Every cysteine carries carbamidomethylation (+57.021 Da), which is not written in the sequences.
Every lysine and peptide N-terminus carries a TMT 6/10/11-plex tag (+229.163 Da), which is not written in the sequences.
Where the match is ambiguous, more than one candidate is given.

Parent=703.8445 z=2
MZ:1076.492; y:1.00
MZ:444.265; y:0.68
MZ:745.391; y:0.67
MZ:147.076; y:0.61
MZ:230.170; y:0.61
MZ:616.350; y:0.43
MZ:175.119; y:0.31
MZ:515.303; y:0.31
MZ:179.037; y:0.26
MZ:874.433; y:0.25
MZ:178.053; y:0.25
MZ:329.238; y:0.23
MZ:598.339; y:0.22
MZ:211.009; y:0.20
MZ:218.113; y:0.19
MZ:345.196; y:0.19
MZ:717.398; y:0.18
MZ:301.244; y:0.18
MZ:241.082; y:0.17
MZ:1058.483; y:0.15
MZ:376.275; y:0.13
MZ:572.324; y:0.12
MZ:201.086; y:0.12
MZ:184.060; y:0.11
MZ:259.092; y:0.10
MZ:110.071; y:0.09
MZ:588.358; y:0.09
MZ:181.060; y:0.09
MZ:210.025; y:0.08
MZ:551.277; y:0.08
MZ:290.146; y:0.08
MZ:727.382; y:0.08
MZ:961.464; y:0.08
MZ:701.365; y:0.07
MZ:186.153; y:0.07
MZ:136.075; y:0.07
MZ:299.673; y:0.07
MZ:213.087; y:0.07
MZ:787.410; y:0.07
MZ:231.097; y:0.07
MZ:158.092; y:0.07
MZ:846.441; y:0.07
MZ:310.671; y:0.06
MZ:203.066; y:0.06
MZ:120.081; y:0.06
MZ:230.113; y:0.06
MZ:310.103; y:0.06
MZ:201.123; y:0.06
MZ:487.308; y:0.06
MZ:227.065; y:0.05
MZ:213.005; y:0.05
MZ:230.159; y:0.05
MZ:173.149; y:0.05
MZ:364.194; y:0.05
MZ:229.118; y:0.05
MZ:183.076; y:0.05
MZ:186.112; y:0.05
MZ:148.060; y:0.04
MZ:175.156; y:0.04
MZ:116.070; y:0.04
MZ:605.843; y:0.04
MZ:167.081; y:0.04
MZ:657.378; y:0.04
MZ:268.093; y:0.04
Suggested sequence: VDATEESDLAQ
Chance of being right: 99%
Next best: none found
Theoretical neutral mass: 1405.6776 Da; Precursor mass error: -2.2 ppm; Cleavages seen: 10 of 10; From protein: Protein disulfide-isomerase (P4HB, P07237); Location: 82-92; Species: Homo sapiens; Observed mass: 1405.674 Da; Residues whose order the peaks leave open: none
What each peak is:
MZ:1076.492; y:1.00; assignment:b8
MZ:444.265; y:0.68; assignment:b2
MZ:745.391; y:0.67; assignment:b5
MZ:147.076; y:0.61; assignment:y1
MZ:230.170; y:0.61; assignment:whole tag
MZ:616.350; y:0.43; assignment:b4
MZ:175.119; y:0.31; assignment:none
MZ:515.303; y:0.31; assignment:b3
MZ:179.037; y:0.26; assignment:none
MZ:874.433; y:0.25; assignment:b6
MZ:178.053; y:0.25; assignment:none
MZ:329.238; y:0.23; assignment:b1
MZ:598.339; y:0.22; assignment:b4-H2O
MZ:211.009; y:0.20; assignment:none
MZ:218.113; y:0.19; assignment:y2
MZ:345.196; y:0.19; assignment:none
MZ:717.398; y:0.18; assignment:a5
MZ:301.244; y:0.18; assignment:a1
MZ:241.082; y:0.17; assignment:int. EE-H2O
MZ:1058.483; y:0.15; assignment:b8-H2O
MZ:376.275; y:0.13; assignment:none
MZ:572.324; y:0.12; assignment:none
MZ:201.086; y:0.12; assignment:y2-NH3
MZ:184.060; y:0.11; assignment:none
MZ:259.092; y:0.10; assignment:int. EE
MZ:110.071; y:0.09; assignment:none
MZ:588.358; y:0.09; assignment:a4
MZ:181.060; y:0.09; assignment:none
MZ:210.025; y:0.08; assignment:none
MZ:551.277; y:0.08; assignment:none
MZ:290.146; y:0.08; assignment:none
MZ:727.382; y:0.08; assignment:b5-H2O
MZ:961.464; y:0.08; assignment:b7
MZ:701.365; y:0.07; assignment:none
MZ:186.153; y:0.07; assignment:none
MZ:136.075; y:0.07; assignment:none
MZ:299.673; y:0.07; assignment:none
MZ:213.087; y:0.07; assignment:int. TE-H2O
MZ:787.410; y:0.07; assignment:none
MZ:231.097; y:0.07; assignment:int. TE
MZ:158.092; y:0.07; assignment:none
MZ:846.441; y:0.07; assignment:a6
MZ:310.671; y:0.06; assignment:none
MZ:203.066; y:0.06; assignment:int. SD
MZ:120.081; y:0.06; assignment:none
MZ:230.113; y:0.06; assignment:none
MZ:310.103; y:0.06; assignment:none
MZ:201.123; y:0.06; assignment:int. DL-CO
MZ:487.308; y:0.06; assignment:a3
MZ:227.065; y:0.05; assignment:none
MZ:213.005; y:0.05; assignment:none
MZ:230.159; y:0.05; assignment:none
MZ:173.149; y:0.05; assignment:none
MZ:364.194; y:0.05; assignment:none
MZ:229.118; y:0.05; assignment:int. DL
MZ:183.076; y:0.05; assignment:none
MZ:186.112; y:0.05; assignment:none
MZ:148.060; y:0.04; assignment:none
MZ:175.156; y:0.04; assignment:none
MZ:116.070; y:0.04; assignment:none
MZ:605.843; y:0.04; assignment:none
MZ:167.081; y:0.04; assignment:none
MZ:657.378; y:0.04; assignment:none
MZ:268.093; y:0.04; assignment:none

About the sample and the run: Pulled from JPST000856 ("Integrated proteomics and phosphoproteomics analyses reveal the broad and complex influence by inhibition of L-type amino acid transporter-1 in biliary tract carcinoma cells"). Source organism: Homo sapiens. Recorded for this sample: strain: KKU-055; material: biliary tract cancer cells; extract: whole proteome. The peptides come from proteins digested with trypsin. For these measurements the instrument was Q Exactive.